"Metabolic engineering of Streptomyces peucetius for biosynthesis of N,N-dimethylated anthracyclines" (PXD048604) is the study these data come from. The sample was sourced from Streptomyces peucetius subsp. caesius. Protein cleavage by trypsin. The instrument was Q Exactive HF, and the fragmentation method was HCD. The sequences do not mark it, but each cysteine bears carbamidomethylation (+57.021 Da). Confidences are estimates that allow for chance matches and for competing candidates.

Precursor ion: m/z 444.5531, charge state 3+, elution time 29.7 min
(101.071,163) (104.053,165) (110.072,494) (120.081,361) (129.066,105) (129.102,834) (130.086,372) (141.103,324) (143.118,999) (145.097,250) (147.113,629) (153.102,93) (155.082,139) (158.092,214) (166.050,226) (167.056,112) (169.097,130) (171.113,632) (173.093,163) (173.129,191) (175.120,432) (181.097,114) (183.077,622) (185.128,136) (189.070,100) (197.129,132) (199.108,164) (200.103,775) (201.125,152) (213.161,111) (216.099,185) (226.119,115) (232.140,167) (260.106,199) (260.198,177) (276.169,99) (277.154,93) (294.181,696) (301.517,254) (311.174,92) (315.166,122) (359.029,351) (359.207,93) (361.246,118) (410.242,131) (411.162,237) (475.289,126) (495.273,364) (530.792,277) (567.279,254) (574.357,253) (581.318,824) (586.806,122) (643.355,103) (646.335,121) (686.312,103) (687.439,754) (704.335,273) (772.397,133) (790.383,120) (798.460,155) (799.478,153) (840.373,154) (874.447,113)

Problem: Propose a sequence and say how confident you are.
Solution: TPAGMAVHTGDFK - 0.99

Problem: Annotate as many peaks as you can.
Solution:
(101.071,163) [?] (104.053,165) [imm M] (110.072,494) [imm H] (120.081,361) [imm F] (129.066,105) [?] (129.102,834) [y1-H2O+] (130.086,372) [y1-NH3+] (141.103,324) [?] (143.118,999) [?] (145.097,250) [?] (147.113,629) [y1+] (153.102,93) [?] (155.082,139) [?] (158.092,214) [?] (166.050,226) [?] (167.056,112) [?] (169.097,130) [?] (171.113,632) [a2+] (173.093,163) [?] (173.129,191) [?] (175.120,432) [?] (181.097,114) [b2-H2O+] (183.077,622) [?] (185.128,136) [?] (189.070,100) [?] (197.129,132) [?] (199.108,164) [b2+] (200.103,775) [?] (201.125,152) [?] (213.161,111) [?] (216.099,185) [?] (226.119,115) [int. PAG] (232.140,167) [?] (260.106,199) [int. AGM] (260.198,177) [?] (276.169,99) [y2-H2O+] (277.154,93) [y2-NH3+] (294.181,696) [y2+] (301.517,254) [?] (311.174,92) [?] (315.166,122) [?] (359.029,351) [?] (359.207,93) [?] (361.246,118) [?] (410.242,131) [?] (411.162,237) [int. HTGD] (475.289,126) [?] (495.273,364) [?] (530.792,277) [?] (567.279,254) [y5+] (574.357,253) [?] (581.318,824) [?] (586.806,122) [?] (643.355,103) [?] (646.335,121) [?] (686.312,103) [?] (687.439,754) [?] (704.335,273) [y6+] (772.397,133) [?] (790.383,120) [?] (798.460,155) [?] (799.478,153) [?] (840.373,154) [?] (874.447,113) [y8+]
Another precursor seems to contribute: AQLVNTLK, charge 2, m/z 443.77; its peaks: b2+ 200.103, y2+ 260.198, y3+ 361.246, y4+ 475.289, y5+ 574.357, y6+ 687.439